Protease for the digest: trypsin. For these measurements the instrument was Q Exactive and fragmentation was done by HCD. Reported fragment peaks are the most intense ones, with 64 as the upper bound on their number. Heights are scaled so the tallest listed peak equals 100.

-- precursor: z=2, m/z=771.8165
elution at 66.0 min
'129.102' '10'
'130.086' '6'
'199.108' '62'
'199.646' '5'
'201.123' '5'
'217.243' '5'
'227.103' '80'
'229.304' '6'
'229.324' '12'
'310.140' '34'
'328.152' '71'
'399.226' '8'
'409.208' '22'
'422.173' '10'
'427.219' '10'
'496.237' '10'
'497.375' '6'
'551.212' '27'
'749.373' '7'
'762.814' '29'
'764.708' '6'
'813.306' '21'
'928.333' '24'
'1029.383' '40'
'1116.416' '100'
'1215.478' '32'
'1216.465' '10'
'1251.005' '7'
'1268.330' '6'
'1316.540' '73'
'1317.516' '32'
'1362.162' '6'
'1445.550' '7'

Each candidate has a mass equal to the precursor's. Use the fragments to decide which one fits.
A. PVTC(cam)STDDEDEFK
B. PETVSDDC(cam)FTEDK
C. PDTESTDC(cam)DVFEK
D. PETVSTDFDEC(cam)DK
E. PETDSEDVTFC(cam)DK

Option D. How many b and y ions does each candidate match? 1 for A, 8 for B, 1 for C, 12 for D and 6 for E.

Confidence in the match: near certain
Fragment matches: y3 (422.173) | y4 (551.212) | y6 (813.306) | y7 (928.333) | y8 (1029.383) | y9 (1116.416) | y10 (1215.478) | y11 (1316.540) | y12 (1445.550) | b2 (227.103) | b3 (328.152) | b4 (427.219) | y1-H2O (129.102) | y1-NH3 (130.086) | b3-H2O (310.140) | b4-H2O (409.208) | b5-H2O (496.237) | a2 (199.108) | a4 (399.226) | precursor-H2O++ (762.814) | int(TV) (201.123)